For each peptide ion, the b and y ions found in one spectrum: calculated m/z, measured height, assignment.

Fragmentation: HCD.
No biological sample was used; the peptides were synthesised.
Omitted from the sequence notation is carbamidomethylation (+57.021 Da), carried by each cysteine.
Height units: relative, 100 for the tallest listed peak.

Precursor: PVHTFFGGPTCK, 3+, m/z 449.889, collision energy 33
147.1128	10	y1
167.5973	1	b3 2+
197.1284	3	b2
218.1212	9	b4 2+
253.1256	54	y4 2+
281.6363	10	y5 2+
291.6554	9	b5 2+
307.1435	51	y2
310.1471	1	y6 2+
334.1874	26	b3
365.1896	1	b6 2+
383.6812	3	y7 2+
393.7003	1	b7 2+
408.1911	33	y3
422.2110	2	b8 2+
435.2350	35	b4
505.2439	45	y4
562.2654	36	y5
576.2687	2	y10 2+
582.3035	20	b5
601.2766	6	b11 2+
619.2868	100	y6
729.3719	1	b6
766.3552	29	y7
786.3933	2	b7
843.4148	4	b8
913.4236	2	y8
1014.4713	3	y9

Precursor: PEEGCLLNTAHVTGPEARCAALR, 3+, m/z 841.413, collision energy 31
175.1190	20	y1
227.1026	55	b2
356.1452	38	b3
409.2267	16	y7 2+
413.1667	13	b4
522.2744	3	y9 2+
550.7851	11	y10 2+
573.1973	16	b5
601.3090	25	y11 2+
611.7797	5	b11 2+
650.8431	17	y12 2+
686.2814	11	b6
719.3726	33	y13 2+
740.3484	5	b14 2+
754.8912	27	y14 2+
799.3655	14	b7
805.4150	43	y15 2+
817.4461	6	y7
862.4365	100	y16 2+
918.9785	86	y17 2+
975.5205	54	y18 2+
1055.5359	25	y19 2+
1084.0466	60	y20 2+
1148.5679	66	y21 2+
1213.0892	24	y22 2+

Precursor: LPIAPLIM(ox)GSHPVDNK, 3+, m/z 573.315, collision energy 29
147.1128	3	y1
211.1441	49	b2
261.1557	38	y2
286.6556	1	y5 2+
324.2282	14	b3
355.1850	1	y6 2+
376.1827	5	y3
395.2653	23	b4
427.2118	1	y8 2+
475.2511	1	y4
492.3181	2	b5
500.7295	2	y9 2+
557.2715	8	y10 2+
572.3038	19	y5
605.4021	4	b6
613.8135	4	y11 2+
662.3399	100	y12 2+
671.8812	1	b13 2+
697.8585	57	y13 2+
709.3628	2	y6
718.4861	1	b7
729.3947	7	b14 2+
754.4005	17	y14 2+
786.4161	1	b15 2+
796.3948	1	y7
802.9269	7	y15 2+
853.4163	6	y8
865.5215	1	b8
1000.4517	6	y9
1009.5751	1	b10
1113.5358	3	y10
1146.6340	1	b11
1226.6198	1	y11
1323.6726	2	y12
1394.7097	1	y13

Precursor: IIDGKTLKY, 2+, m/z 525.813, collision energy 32
182.0812	20	y1
227.1754	20	b2
310.1761	14	y2
342.2024	4	b3
355.2158	3	y6 2+
371.2289	1	b7 2+
399.2238	1	b4
412.7292	7	y7 2+
423.2602	5	y3
435.2764	1	b8 2+
469.2713	17	y8 2+
524.3079	10	y4
527.3188	2	b5
628.3665	14	b6
652.4028	3	y5
709.4243	23	y6
741.4505	4	b7
824.4512	100	y7
869.5455	1	b8
937.5353	30	y8

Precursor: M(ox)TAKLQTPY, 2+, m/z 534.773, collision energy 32
182.0812	3	y1
249.0903	9	b2
279.1339	100	y2
320.1275	4	b3
380.1816	9	y3
395.7100	1	b7 2+
444.2364	1	b8 2+
448.2224	2	b4
561.3065	4	b5
689.3651	6	b6
749.4192	2	y6
790.4128	14	b7
820.4564	4	y7
887.4655	1	b8
921.5040	1	y8

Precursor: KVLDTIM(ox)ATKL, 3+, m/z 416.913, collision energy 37
132.1019	22	y1
228.1707	13	b2
260.1969	100	y2
341.2547	36	b3
361.2445	46	y3
432.2816	43	y4
456.2816	51	b4
557.3293	83	b5
579.3171	68	y5
670.4134	17	b6

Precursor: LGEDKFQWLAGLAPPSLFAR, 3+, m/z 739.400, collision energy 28
171.1128	3	b2
175.1190	1	y1
246.1561	1	y2
345.7003	3	y6 2+
393.2245	1	y3
394.2267	51	y7 2+
409.7058	1	b7 2+
415.1823	2	b4
429.7452	3	y8 2+
502.7455	6	b8 2+
506.3085	1	y4
543.2773	2	b5
559.2875	6	b9 2+
593.3406	2	y5
594.8060	6	b10 2+
623.3168	23	b11 2+
679.8588	7	b12 2+
690.3933	10	y6
715.3774	4	b13 2+
787.4461	100	y7
818.4043	5	b7
858.4832	22	y8
971.5673	3	y9
1004.4836	7	b8
1028.5887	10	y10
1099.6259	7	y11
1117.5676	4	b9
1188.6047	3	b10
1245.6262	7	b11
1358.7103	2	b12
1429.7474	5	b13

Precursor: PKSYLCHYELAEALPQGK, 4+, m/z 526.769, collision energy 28
147.1128	2	y1
204.1343	4	y2
215.1264	15	y4 2+
226.1550	3	b2
271.6685	2	y5 2+
313.1870	1	b3
332.1928	4	y3
393.5148	1	b9 3+
429.2456	100	y4
454.8885	1	b11 3+
497.9027	2	b12 3+
525.2473	1	b8 2+
542.3297	8	y5
559.2765	1	b14 3+
589.3344	1	b5
589.7686	12	b9 2+
613.3668	12	y6
634.3136	1	b16 3+
646.3106	21	b10 2+
669.6716	1	y17 3+
681.8292	26	b11 2+
742.4094	4	y7
746.3505	39	b12 2+
749.3651	1	b6
781.8690	48	b13 2+
838.4111	2	b14 2+
886.4240	1	b7
1178.5299	1	b9
1291.6140	1	b10

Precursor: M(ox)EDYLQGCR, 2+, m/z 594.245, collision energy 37
175.1190	31	y1
277.0853	47	b2
335.1496	9	y2
392.1122	57	b3
392.1711	89	y3
520.2296	96	y4
555.1755	9	b4
633.3137	90	y5
668.2596	2	b5
796.3770	100	y6
911.4040	84	y7
1040.4465	23	y8

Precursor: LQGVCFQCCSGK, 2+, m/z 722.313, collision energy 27
147.1128	2	y1
204.1343	5	y2
242.1499	47	b2
291.1663	6	y3
299.1714	25	b3
398.2398	10	b4
451.1969	7	y4
523.6962	12	y8 2+
558.2704	2	b5
573.2305	1	y9 2+
601.7412	6	y10 2+
611.2276	18	y5
665.7705	16	y11 2+
739.2862	13	y6
833.3975	2	b7
886.3546	24	y7
1046.3853	66	y8
1145.4536	10	y9
1202.4751	100	y10
1240.4907	1	b10
1297.5122	1	b11
1330.5337	1	y11

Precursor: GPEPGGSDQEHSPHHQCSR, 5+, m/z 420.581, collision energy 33
155.0815	66	b2
175.1190	10	y1
262.1510	5	y2
284.1241	78	b3
344.1532	100	y5 2+
381.1768	13	b4
382.5054	17	y9 3+
412.6826	50	y6 2+
422.1816	29	y3
438.1983	17	b5
461.2090	40	y7 2+
468.2058	7	y11 3+
471.5324	3	b14 3+
495.2198	14	b6
504.7250	29	y8 2+
506.5481	41	y12 3+
535.5588	24	y13 3+
550.2402	68	y4
554.5660	24	y14 3+
573.2545	31	y9 2+
573.5731	16	y15 3+
637.7758	15	y10 2+
638.2654	13	b13 2+
687.2991	52	y5
701.8051	6	y11 2+
759.3185	10	y12 2+
824.3580	11	y6
831.3453	6	y14 2+
921.4108	31	y7
1008.4428	7	y8

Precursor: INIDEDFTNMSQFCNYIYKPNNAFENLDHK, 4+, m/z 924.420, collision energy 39
147.1128	9	y1
228.1343	100	b2
284.1717	58	y2
341.2183	7	b3
399.1987	14	y3
456.2453	7	b4
512.2827	6	y4
626.3256	15	y5
649.8098	6	y11 2+
700.3148	10	b6
713.8573	6	y12 2+
755.3682	11	y6
795.3890	3	y13 2+
847.3832	6	b7
902.4366	14	y7
973.4738	7	y8
1062.4739	7	b9
1070.4995	3	y17 2+
1087.5167	6	y9
1193.5143	3	b10
1201.5596	4	y10
1298.6124	53	y11
1426.7074	8	y12
1589.7706	7	y13

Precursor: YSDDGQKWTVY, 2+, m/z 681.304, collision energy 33
182.0812	100	y1
251.1026	46	b2
281.1496	36	y2
366.1296	10	b3
481.1565	16	b4
490.7090	4	b8 2+
538.1780	4	b5
541.2329	6	b9 2+
568.2766	5	y4
666.2366	20	b6
696.3715	15	y5
794.3315	19	b7
881.4516	4	y7
980.4108	20	b8
996.4785	5	y8
1081.4585	41	b9
1111.5055	6	y9
1180.5270	11	b10
1198.5375	6	y10